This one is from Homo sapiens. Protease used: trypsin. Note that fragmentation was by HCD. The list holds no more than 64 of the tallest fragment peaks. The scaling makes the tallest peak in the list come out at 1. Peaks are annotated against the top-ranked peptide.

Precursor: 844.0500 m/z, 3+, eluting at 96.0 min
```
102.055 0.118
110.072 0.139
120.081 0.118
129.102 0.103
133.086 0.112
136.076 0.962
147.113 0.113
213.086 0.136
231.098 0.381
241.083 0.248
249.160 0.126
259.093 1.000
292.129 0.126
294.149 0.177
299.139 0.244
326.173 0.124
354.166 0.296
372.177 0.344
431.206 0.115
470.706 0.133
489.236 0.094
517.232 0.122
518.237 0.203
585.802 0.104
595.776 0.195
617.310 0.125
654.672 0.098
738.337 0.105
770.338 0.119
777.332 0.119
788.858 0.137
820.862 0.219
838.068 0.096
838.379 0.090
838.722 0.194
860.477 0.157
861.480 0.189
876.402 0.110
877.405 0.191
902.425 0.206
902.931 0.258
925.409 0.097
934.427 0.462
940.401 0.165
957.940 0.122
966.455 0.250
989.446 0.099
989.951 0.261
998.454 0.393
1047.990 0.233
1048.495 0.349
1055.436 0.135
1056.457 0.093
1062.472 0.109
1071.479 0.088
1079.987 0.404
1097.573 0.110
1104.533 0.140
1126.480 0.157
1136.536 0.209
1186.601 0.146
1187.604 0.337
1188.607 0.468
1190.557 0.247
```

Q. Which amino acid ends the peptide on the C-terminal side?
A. Lysine [K].

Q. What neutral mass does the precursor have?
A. That works out to 2529.128 Da: (m/z − 1.00728) × 3.

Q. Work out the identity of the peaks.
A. y1 (147.113); y2 (294.149); y3 (431.206); y4 (518.237); y5 (617.310); y7 (940.401); y7++ (470.706); y8 (1055.436); y9 (1126.480); y12++ (770.338); y13++ (820.862); y15++ (934.427); y16++ (998.454); y17++ (1079.987); y18++ (1136.536); b2 (259.093); b3 (372.177); b6 (777.332); b14++ (877.405); y1-H2O (129.102); y7-CH4SO (876.402); y9-CH4SO (1062.472); y12-CH4SO++ (738.337); y13-CH4SO++ (788.858); y15-CH4SO++ (902.425); y15-H2O++ (925.409); y16-CH4SO++ (966.455); y16-H2O++ (989.446); y16-NH3++ (989.951); y17-CH4SO++ (1047.990); y17-NH3++ (1071.479); y18-CH4SO++ (1104.533); b2-H2O (241.083); b3-H2O (354.166); b4-H2O (517.232); a1 (102.055); a2 (231.098); precursor-NH3+++ (838.379); internal YQ (292.129); imm. H (110.072); imm. Y (136.076); y15-CH4SO++ isotope (902.931); y17-CH4SO++ isotope (1048.495)

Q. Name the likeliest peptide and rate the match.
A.
- EELYQNLTREQADYC[Carbamidomethyl]VSHM[Oxidation]K | 99%

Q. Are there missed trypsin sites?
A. The peptide has 1, after R9.

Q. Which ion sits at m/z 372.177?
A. It is b3 at m/z 372.177: the first 3 residues (EEL), charge 1+.